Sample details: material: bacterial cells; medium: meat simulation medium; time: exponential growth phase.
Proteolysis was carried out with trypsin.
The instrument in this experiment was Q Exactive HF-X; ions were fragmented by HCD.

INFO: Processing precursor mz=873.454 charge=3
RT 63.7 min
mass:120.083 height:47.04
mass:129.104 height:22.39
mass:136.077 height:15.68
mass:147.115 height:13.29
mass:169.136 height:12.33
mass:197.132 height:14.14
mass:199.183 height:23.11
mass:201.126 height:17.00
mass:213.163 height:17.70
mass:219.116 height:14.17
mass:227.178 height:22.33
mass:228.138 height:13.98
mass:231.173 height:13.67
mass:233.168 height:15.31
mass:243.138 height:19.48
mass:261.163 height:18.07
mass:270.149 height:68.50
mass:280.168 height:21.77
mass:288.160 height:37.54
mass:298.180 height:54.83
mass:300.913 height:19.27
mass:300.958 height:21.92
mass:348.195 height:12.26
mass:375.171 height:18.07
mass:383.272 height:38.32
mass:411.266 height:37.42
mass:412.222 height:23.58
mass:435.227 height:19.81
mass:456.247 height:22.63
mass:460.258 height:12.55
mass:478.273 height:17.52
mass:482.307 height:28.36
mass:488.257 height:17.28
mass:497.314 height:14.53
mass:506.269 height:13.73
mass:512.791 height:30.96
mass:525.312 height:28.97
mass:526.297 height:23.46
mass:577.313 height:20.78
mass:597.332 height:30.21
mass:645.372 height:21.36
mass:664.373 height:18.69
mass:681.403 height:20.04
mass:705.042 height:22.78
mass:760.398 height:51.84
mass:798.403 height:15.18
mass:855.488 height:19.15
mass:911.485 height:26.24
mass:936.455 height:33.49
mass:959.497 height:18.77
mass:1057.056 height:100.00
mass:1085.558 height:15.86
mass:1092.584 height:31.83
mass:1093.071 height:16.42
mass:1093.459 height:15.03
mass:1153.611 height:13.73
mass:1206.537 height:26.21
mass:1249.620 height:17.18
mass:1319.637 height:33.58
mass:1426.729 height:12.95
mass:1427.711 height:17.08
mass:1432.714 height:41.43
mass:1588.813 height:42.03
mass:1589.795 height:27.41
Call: SSIFAPVTNIGVIIIDEEHEGSYK, probability 90%
PTMs: none | Chemical formula: C118H184N28O39 | Explained intensity: 45% | Bond coverage: 9 of 23 | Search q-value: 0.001 | Taxon: Carnobacterium maltaromaticum | Observed mass: 2617.340 Da
Peak annotations: [(147.115, "y(1)"), (1093.459, "y(9)"), (1206.537, "y(10)"), (1319.637, "y(11)"), (1432.714, "y(12)"), (1588.813, "y(14)"), (1057.056, "y(19)++"), (1092.584, "y(20)++"), (288.160, "b(3)"), (435.227, "b(4)"), (506.269, "b(5)"), (129.104, "y(1)-H2O"), (270.149, "b(3)-H2O"), (488.257, "b(5)-H2O"), (478.273, "a(5)"), (280.168, "int. PVT-H2O"), (298.180, "int. PVT"), (348.195, "int. SIF"), (383.272, "int. IGVI"), (525.312, "int. PVTNI"), (120.083, "F immonium"), (136.077, "Y immonium")]